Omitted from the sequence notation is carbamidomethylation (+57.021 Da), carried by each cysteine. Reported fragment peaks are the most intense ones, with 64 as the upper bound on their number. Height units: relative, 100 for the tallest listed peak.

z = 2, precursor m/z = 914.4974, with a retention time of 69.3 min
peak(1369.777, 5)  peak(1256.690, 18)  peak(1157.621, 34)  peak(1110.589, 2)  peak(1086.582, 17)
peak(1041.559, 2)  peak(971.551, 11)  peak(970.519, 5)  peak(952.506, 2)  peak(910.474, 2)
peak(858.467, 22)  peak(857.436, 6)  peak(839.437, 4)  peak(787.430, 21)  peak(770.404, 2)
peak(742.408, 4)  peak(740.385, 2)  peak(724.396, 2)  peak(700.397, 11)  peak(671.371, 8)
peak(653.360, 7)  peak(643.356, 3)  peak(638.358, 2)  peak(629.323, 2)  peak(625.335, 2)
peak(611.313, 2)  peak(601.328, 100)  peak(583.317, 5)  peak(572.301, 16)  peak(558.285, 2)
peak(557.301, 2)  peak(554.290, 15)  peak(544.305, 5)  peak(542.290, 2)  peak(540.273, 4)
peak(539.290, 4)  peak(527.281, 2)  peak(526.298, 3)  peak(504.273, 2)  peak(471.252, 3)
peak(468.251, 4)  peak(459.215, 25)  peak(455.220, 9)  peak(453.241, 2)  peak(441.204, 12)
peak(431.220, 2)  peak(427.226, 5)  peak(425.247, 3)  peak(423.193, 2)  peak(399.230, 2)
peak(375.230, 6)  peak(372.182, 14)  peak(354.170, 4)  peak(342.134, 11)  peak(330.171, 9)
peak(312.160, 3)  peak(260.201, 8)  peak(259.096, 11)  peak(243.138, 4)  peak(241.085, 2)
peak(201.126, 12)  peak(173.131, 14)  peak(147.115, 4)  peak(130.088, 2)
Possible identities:
- SIEELVADLASVPEDIK [almost certain]
Mods: none; Mass error: +15.8 ppm; Explained intensity: 90%; Bond coverage: 15 of 16; Residues whose order the peaks leave open: S1-I2
Peaks accounted for:
y1-NH3: 130.088
y1: 147.115
a2: 173.131
b2: 201.126
internal-EE-H2O: 241.085
internal-IE: 243.138
internal-EE: 259.096
y2: 260.201
b3-H2O: 312.160
b3: 330.171
internal-PED: 342.134
internal-IEE-H2O: 354.170
internal-IEE: 372.182
y3: 375.230
internal-LVAD: 399.230
a4: 431.220
b4-H2O: 441.204
internal-PEDI: 455.220
b4: 459.215
internal-EELV: 471.252
y4: 504.273
a5: 544.305
b5-H2O: 554.290
b5: 572.301
y5-H2O: 583.317
y5: 601.328
b6-H2O: 653.360
b6: 671.371
y6: 700.397
b7-H2O: 724.396
b7: 742.408
y7-NH3: 770.404
y7: 787.430
b8: 857.436
y8: 858.467
b9-H2O: 952.506
b9: 970.519
y9: 971.551
b10: 1041.559
y10: 1086.582
b11-H2O: 1110.589
y11: 1157.621
y12: 1256.690
y13: 1369.777

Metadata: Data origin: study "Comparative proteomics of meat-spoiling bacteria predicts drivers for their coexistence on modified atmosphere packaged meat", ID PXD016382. Protease: trypsin. Instrument: Q Exactive HF-X, HCD.